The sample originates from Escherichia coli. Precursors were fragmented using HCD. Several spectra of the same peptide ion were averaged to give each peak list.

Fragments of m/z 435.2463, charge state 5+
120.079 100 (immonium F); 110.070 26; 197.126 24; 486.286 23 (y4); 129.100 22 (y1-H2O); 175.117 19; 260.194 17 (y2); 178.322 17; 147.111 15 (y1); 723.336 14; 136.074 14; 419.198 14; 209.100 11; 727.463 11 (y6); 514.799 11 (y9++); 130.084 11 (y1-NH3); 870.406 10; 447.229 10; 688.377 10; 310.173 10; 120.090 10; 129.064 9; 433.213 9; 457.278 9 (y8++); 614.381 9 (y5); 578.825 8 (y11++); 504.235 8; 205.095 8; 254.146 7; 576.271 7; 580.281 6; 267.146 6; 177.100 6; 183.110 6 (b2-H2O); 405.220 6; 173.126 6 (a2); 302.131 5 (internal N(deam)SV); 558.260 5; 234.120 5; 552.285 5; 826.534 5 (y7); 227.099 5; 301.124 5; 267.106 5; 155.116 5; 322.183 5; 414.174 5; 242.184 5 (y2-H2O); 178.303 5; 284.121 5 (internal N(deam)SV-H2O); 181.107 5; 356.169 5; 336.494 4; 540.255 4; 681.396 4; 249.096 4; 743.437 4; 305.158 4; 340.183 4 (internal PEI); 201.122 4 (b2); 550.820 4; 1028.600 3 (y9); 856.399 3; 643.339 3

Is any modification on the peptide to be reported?
Yes. To report: deamidation on N13.

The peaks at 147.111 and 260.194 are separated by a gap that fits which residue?
The two peaks differ by 113.083; this matches leucine or isoleucine (L/I), residue mass 113.084.

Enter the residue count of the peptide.
It contains 21 residues.

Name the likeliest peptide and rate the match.
SLPGSTGLRFGAN(deam)SVLKPEIK
How sure: 0.99
Other contenders: none

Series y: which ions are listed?
y1, y2, y4, y5, y6, y7, y8, y9 and y11.

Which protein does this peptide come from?
Aerobic glycerol-3-phosphate dehydrogenase (glpD, P13035), residues 116 to 136.

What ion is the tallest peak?
m/z: 120.079 | Ion: immonium F | Description: the immonium ion of phenylalanine